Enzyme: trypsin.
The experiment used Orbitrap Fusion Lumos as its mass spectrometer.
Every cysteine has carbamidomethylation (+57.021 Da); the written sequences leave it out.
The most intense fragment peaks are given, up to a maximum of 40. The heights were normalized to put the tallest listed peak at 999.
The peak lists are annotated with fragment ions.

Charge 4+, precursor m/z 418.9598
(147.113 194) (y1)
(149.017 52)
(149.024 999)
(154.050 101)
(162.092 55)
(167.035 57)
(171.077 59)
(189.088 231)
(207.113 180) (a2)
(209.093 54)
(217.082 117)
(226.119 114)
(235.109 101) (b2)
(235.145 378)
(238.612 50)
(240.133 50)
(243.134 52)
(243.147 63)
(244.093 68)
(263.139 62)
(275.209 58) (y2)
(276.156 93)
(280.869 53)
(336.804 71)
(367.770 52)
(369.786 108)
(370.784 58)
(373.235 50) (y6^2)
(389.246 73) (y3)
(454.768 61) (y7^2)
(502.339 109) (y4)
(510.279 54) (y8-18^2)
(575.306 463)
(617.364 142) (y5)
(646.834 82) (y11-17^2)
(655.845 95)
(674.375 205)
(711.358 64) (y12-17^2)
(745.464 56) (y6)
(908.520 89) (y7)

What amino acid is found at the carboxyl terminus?
It is lysine (K).

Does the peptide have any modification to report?
No, none.

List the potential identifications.
FSEGTNEYKDLNKK
Estimated confidence: confident

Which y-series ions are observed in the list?
y1, y2, y3, y4, y5, y6 and y7.

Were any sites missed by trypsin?
The sequence shows 2: after K9 and K13.

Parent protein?
FACT complex subunit (PBANKA_1232200, A0A509ANT9), residues 561 to 574.

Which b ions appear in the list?
b2.